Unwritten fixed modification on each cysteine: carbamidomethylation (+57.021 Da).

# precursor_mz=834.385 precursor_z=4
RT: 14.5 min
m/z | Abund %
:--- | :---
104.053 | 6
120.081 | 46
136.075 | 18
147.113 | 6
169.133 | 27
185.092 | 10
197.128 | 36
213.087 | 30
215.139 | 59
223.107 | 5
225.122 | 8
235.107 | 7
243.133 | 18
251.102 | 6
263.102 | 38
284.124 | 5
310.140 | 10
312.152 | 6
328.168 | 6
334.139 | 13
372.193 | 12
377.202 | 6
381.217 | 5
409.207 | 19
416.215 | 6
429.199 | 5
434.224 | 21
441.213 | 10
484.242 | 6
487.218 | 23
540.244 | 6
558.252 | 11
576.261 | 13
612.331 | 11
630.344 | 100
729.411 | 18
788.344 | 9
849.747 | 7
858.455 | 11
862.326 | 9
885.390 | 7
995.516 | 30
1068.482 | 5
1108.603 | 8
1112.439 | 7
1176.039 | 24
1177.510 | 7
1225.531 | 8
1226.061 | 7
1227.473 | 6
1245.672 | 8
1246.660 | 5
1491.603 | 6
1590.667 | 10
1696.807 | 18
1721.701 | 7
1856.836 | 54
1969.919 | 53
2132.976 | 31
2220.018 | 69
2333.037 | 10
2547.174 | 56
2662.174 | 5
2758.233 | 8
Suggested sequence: ELFDAPDPVMSYLCCQYHIHEVPVGTEK [99%]
Mods: only the fixed ones
Neutral mass: 3333.511 Da
Identified fragments: 630.344 (y6), 2220.018 (y18), 215.139 (a2), 2547.174 (y21), 1856.836 (y15), 1969.919 (y16), 120.081 (immonium F), 263.102 (int. FD), 197.128 (int. PV), 2132.976 (y17), 995.516 (y9), 213.087 (int. PD), 169.133 (int. PV-CO), 1176.039 (y19(2+)), 487.218 (b4-H2O), 434.224 (y4), 409.207 (int. PDPV), 729.411 (y7), 136.075 (immonium Y), 243.133 (b2), 1696.807 (y14), 576.261 (b5), 334.139 (int. FDA), 372.193 (b3-H2O), 858.455 (y8), 558.252 (b5-H2O), 612.331 (y6-H2O), 310.140 (int. PDP), 2333.037 (y19-H2O), 185.092 (int. PD-CO), 788.344 (b7), 1108.603 (y10), 225.122 (b2-H2O), 885.390 (b8), 235.107 (int. FD-CO), 484.242 (int. PVGTE), 312.152 (int. DPV), 377.202 (y3), 540.244 (int. PDPVM), 416.215 (y4-H2O), 104.053 (immonium M), 328.168 (int. PVM), 251.102 (int. SY), 147.113 (y1), 223.107 (int. SY-CO), 284.124 (int. DAP)

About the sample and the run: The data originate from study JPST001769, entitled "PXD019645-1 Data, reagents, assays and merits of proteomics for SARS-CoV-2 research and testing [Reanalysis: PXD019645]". The protein sample was treated with trypsin for digestion. These spectra were measured on Orbitrap Fusion Lumos.